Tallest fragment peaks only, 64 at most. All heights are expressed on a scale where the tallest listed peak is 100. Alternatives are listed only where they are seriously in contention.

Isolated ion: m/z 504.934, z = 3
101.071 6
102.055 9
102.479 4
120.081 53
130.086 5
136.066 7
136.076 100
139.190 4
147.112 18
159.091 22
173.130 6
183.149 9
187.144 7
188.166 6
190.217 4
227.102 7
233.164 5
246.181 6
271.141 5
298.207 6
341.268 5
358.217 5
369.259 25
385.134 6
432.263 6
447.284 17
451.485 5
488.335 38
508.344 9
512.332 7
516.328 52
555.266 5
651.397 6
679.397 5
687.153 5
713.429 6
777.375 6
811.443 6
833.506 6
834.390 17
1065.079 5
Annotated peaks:
102.055: E immonium
120.081: F immonium
130.086: y1-NH3
136.076: Y immonium
147.112: y1
159.091: W immonium
246.181: y2
341.268: a3
369.259: b3
432.263: y3
488.335: a4
516.328: b4
651.397: a5
679.397: b5
777.375: y6
834.390: y7
Top hit: RIVFYGDETWVK - very high, 99%
Mods: none; Backbone bonds with an ion: 7 of 11; Organism: Homo sapiens; Neutral mass: 1511.780 Da; Order not fixed by the main ion series: R1-V3, D7-T9

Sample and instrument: Sample organism: Homo sapiens. Sample conditions: material: cultured cells; method: SILAC triplex (light, medium, heavy), Q Exactive HCD DDA; mixed cell types: embryonic stem cells, embryonic stem cell-derived MSC, bone marrow-derived MSC; extract: chromatin-bound protein fraction; fraction: 5. Proteolysis: trypsin. Frag. method: HCD.